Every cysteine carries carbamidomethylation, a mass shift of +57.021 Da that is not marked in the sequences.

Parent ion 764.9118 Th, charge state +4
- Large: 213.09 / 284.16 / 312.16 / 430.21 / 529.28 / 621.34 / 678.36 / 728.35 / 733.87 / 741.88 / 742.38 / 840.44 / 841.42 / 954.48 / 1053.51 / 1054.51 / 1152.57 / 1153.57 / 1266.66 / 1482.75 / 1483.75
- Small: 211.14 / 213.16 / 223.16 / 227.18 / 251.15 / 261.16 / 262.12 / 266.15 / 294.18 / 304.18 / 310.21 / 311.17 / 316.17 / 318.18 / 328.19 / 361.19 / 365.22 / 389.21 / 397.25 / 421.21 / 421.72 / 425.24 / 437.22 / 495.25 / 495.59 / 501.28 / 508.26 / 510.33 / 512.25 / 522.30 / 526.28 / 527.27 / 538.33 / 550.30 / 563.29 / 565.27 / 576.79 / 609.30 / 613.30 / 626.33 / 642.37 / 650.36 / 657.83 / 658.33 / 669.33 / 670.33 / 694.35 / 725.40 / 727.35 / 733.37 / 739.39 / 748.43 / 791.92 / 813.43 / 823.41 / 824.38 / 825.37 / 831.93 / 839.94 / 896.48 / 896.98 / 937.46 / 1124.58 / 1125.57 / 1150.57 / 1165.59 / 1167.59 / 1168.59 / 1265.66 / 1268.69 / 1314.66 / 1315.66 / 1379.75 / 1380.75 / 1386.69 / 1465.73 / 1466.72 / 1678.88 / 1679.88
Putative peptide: HIADLAGYPDVLLPVPAFNVINGGSHAGNK
Conf.: almost certain
Runners-up: none
Modifications: none | Theoretical neutral mass: 3055.5880 Da | Error: +9.9 ppm | Intensity explained: 72% | Backbone bonds with an ion: 22 of 29 | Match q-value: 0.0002 | Neutral mass: 3055.618 Da | Order taken from the database: H1-I2, A3-D4, P9-D10, P14-V15, P16-A17, I21-N22, N29-K30
Peak assignments:
211.14,int(LP)
213.09,int(PD)
213.16,int(VL)
223.16,a2+
227.18,int(LL)
251.15,b2+
261.16,y2+
262.12,int(FN)
294.18,int(PVP)
304.18,b3-H2O+
310.21,int(LPV)
311.17,b6++
312.16,int(PDV)
316.17,int(PAF)
318.18,y3+
328.19,int(DVL)
361.19,int(FNV)
365.22,int(PVPA)
389.21,y4+
421.21,b8++
425.24,int(PDVL)
430.21,int(PAFN)
437.22,b4+
522.30,a5+
526.28,y5+
527.27,y11++
529.28,int(PAFNV)
538.33,int(PDVLL)
550.30,b5+
576.79,b11++
613.30,y6+
621.34,b6+
626.33,int(PVPAFN)
642.37,int(PAFNVI)
650.36,a7+
657.83,y13++
670.33,y7+
678.36,b7+
727.35,y8+
733.37,y15-NH3++
733.87,y15-NH3++ isotope
741.88,y15++
813.43,a8+
823.41,b8-H2O+
839.94,y17++
841.42,b8+
896.48,y18++
937.46,y10-NH3+
954.48,y10+
1053.51,b10+
1054.51,b10+ isotope
1124.58,a11+
1150.57,y12-NH3+
1152.57,b11+
1153.57,b11+ isotope
1167.59,y12+
1168.59,y12+ isotope
1265.66,b12+
1266.66,b12+ isotope
1314.66,y13+
1315.66,y13+ isotope
1465.73,y15-NH3+
1482.75,y15+
1678.88,y17+

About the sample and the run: The protease here was trypsin. The experiment used Q Exactive HF as its mass spectrometer.